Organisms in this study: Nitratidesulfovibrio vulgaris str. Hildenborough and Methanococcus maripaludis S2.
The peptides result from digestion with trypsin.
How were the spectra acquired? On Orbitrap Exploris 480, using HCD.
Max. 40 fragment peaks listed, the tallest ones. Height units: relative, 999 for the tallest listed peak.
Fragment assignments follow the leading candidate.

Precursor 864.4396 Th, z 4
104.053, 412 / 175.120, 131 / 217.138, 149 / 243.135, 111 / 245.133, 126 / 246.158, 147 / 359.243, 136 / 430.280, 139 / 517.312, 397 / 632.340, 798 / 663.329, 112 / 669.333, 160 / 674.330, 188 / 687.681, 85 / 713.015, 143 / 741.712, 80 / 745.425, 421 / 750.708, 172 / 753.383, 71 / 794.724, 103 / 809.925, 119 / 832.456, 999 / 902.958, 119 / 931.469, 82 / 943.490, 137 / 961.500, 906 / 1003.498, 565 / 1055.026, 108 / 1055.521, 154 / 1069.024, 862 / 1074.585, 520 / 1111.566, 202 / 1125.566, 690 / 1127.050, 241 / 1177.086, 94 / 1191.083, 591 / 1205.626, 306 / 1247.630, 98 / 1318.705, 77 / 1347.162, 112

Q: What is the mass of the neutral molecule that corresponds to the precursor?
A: With 1.00728 as the proton mass, (m/z − 1.00728) × 4 = 3453.729 Da.

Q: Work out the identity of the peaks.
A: [(175.120, "y1"), (246.158, "y2"), (359.243, "y3"), (430.280, "y4"), (517.312, "y5"), (632.340, "y6"), (745.425, "y7"), (832.456, "y8"), (961.500, "y9"), (1074.585, "y10"), (1205.626, "y11"), (1318.705, "y12"), (674.330, "b6"), (931.469, "b8"), (753.383, "b13++"), (809.925, "b14++"), (902.958, "b16++"), (1003.498, "b19++"), (669.333, "b19+++"), (1069.024, "b20++"), (713.015, "b20+++"), (1125.566, "b21++"), (750.708, "b21+++"), (1191.083, "b22++"), (1247.630, "b23++"), (943.490, "y9-H2O"), (217.138, "internal-ML-CO"), (243.135, "internal-LE"), (245.133, "internal-ML"), (104.053, "Imm-M")]

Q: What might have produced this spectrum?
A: ASRPFDKERDGFVLGEGSGMLMLESLDSALAR - confident

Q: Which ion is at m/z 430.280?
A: Ion: y4. m/z: 430.280. Corresponds to the last 4 residues (ALAR), charge 1+.

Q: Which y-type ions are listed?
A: y1, y2, y3, y4, y5, y6, y7, y8, y9, y10, y11 and y12.